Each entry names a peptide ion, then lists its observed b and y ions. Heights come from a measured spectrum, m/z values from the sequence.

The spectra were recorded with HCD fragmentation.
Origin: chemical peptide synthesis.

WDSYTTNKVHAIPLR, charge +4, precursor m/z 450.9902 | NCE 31
1. 175.119=27 "y(1)"
2. 193.132=11 "y(3)²⁺"
3. 288.203=6 "y(2)"
4. 302.114=3 "b(2)"
5. 353.722=9 "y(6)²⁺"
6. 383.568=2 "y(10)³⁺"
7. 385.256=100 "y(3)"
8. 389.146=2 "b(3)"
9. 403.256=3 "y(7)²⁺"
10. 417.251=11 "y(11)³⁺"
11. 467.303=7 "y(8)²⁺"
12. 471.605=5 "y(12)³⁺"
13. 498.340=13 "y(4)"
14. 500.616=3 "y(13)³⁺"
15. 524.325=12 "y(9)²⁺"
16. 538.958=8 "y(14)³⁺"
17. 569.377=19 "y(5)"
18. 574.849=18 "y(10)²⁺"
19. 625.372=19 "y(11)²⁺"
20. 706.436=15 "y(6)"
21. 706.904=5 "y(12)²⁺"
22. 805.504=5 "y(7)"

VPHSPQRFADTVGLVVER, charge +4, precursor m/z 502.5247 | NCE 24
1. 175.119=5 "y(1)"
2. 202.119=3 "y(3)²⁺"
3. 251.653=15 "y(4)²⁺"
4. 304.162=13 "y(2)"
5. 308.195=3 "y(5)²⁺"
6. 334.187=1 "b(3)"
7. 336.706=5 "y(6)²⁺"
8. 403.230=60 "y(3)"
9. 412.876=4 "b(11)³⁺"
10. 464.905=3 "b(13)³⁺"
11. 502.298=100 "y(4)"
12. 502.600=10 "b(14)³⁺"
13. 568.286=6 "b(10)²⁺"
14. 615.382=5 "y(5)"
15. 618.810=58 "b(11)²⁺"
16. 646.331=2 "b(6)"
17. 668.344=14 "b(12)²⁺"
18. 672.404=35 "y(6)"
19. 696.855=87 "b(13)²⁺"
20. 753.397=44 "b(14)²⁺"
21. 802.931=5 "b(15)²⁺"

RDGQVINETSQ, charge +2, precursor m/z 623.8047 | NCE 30
1. 147.076=100 "y(1)"
2. 234.108=90 "y(2)"
3. 335.156=21 "y(3)"
4. 456.730=14 "b(8)²⁺"
5. 464.199=4 "y(4)"
6. 507.254=6 "b(9)²⁺"
7. 556.284=46 "b(5)"
8. 669.368=76 "b(6)"
9. 691.326=7 "y(6)"
10. 783.411=37 "b(7)"
11. 912.453=52 "b(8)"
12. 1013.501=61 "b(9)"
13. 1100.533=45 "b(10)"

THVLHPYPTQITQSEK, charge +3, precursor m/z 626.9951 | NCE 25
1. 147.113=8 "y(1)"
2. 239.114=41 "b(2)"
3. 276.155=2 "y(2)"
4. 294.666=8 "b(5)²⁺"
5. 296.650=2 "y(5)²⁺"
6. 338.182=15 "b(3)"
7. 343.193=17 "b(6)²⁺"
8. 363.187=6 "y(3)"
9. 417.222=2 "y(7)²⁺"
10. 424.724=80 "b(7)²⁺"
11. 451.266=11 "b(4)"
12. 473.251=4 "b(8)²⁺"
13. 491.246=4 "y(4)"
14. 516.272=100 "y(9)²⁺"
15. 523.775=8 "b(9)²⁺"
16. 587.804=13 "b(10)²⁺"
17. 588.325=59 "b(5)"
18. 592.294=22 "y(5)"
19. 597.804=5 "y(10)²⁺"
20. 644.346=5 "b(11)²⁺"
21. 646.330=35 "y(11)²⁺"
22. 685.378=2 "b(6)"
23. 694.870=3 "b(12)²⁺"
24. 705.378=15 "y(6)"
25. 714.859=8 "y(12)²⁺"
26. 758.899=1 "b(13)²⁺"
27. 771.402=6 "y(13)²⁺"
28. 820.936=36 "y(14)²⁺"
29. 833.436=16 "y(7)"
30. 848.441=28 "b(7)"
31. 866.936=1 "b(15)²⁺"
32. 889.465=1 "y(15)²⁺"
33. 934.484=12 "y(8)"
34. 1031.537=92 "y(9)"
35. 1174.600=1 "b(10)"
36. 1194.600=3 "y(10)"
37. 1291.653=10 "y(11)"

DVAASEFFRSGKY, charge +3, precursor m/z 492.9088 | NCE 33
1. 182.081=29 "y(1)"
2. 215.103=100 "b(2)"
3. 286.140=22 "b(3)"
4. 310.176=10 "y(2)"
5. 357.177=2 "b(4)"
6. 367.198=4 "y(3)"
7. 379.203=2 "y(6)²⁺"
8. 452.737=18 "y(7)²⁺"
9. 454.230=6 "y(4)"
10. 517.259=13 "y(8)²⁺"
11. 560.775=64 "y(9)²⁺"
12. 596.293=40 "y(10)²⁺"
13. 610.331=12 "y(5)"
14. 631.812=58 "y(11)²⁺"
15. 757.399=26 "y(6)"
16. 904.468=33 "y(7)"
17. 1033.510=11 "y(8)"
18. 1120.542=19 "y(9)"